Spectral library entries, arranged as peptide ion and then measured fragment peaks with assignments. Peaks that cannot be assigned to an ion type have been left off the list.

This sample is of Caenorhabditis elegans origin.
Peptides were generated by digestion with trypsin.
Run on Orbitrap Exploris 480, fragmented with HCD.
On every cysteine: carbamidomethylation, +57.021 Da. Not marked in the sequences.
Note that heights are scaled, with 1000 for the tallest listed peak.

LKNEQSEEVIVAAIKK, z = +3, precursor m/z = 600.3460
    1170.597|116 b(10)
    1057.512|448 b(9)
    1040.485|91 b(9)-NH3
    970.625|104 y(9)
    958.438|480 b(8)
    941.411|63 b(8)-NH3
    940.429|73 b(8)-H2O
    841.575|198 y(8)
    829.401|99 b(7)
    779.425|185 y(14)++
    742.513|660 y(7)
    700.363|51 b(6)
    629.430|1000 y(6)
    613.326|61 b(5)
    585.805|53 b(10)++
    562.651|52 y(15)+++
    530.361|608 y(5)
    529.260|100 b(9)++
    479.724|273 b(8)++
    471.217|40 b(8)-NH3++
    459.324|176 y(4)
    421.299|38 y(8)++
    415.204|53 b(7)++
    388.290|58 y(3)
    371.761|150 y(7)++
    355.232|101 internal IVAA
    346.123|53 internal SEE
    315.219|110 y(6)++
    275.207|253 y(2)
    242.186|201 b(2)
    217.080|64 internal SE
    216.097|55 internal QS
    213.160|110 internal VI
    185.164|152 internal VI-CO
    147.112|107 y(1)
    130.086|66 y(1)-NH3
    129.102|929 y(1)-H2O
Match confidence: 99%